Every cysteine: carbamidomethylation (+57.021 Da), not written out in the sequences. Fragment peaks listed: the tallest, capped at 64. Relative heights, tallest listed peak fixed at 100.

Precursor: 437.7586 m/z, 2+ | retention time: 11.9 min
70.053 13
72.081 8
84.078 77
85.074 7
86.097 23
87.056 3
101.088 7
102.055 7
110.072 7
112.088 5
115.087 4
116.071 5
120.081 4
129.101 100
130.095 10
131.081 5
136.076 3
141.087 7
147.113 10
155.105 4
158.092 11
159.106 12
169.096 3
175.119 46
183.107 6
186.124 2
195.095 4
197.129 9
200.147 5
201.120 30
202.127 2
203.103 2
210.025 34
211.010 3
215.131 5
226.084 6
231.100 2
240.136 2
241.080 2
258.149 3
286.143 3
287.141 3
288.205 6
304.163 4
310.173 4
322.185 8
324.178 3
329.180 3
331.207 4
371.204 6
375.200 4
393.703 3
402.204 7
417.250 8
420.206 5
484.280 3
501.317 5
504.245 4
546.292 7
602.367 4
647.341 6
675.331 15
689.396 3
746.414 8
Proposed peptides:
1. KGSTAVGVR (99%)
Mods: none; Molecular formula: C36H67N13O12; Error: -0.6 ppm; Intensity explained: 16%; Cleavages seen: 6 of 8; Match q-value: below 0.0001; Taxon: Mus musculus; Observed mass: 873.503 Da; Residues whose order the peaks leave open: A5-V6, G7-V8
Peak labels: immonium V (72.081) | immonium R-NH3 (112.088) | y1-NH3+ (158.092) | b2-NH3+ (169.096) | y1+ (175.119) | b2+ (186.124) | y3+ (331.207) | y5-NH3+ (484.280) | y5+ (501.317) | y6+ (602.367) | y7+ (689.396) | y8+ (746.414)

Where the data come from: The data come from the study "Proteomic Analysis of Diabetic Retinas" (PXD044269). The biological source of the sample is Mus musculus. Sample details: strain: C57BL/6J; material: retina; extract: global proteome (no glycan enrichment). Protease for the digest: trypsin. Mass spectrometer used: LTQ Orbitrap Velos.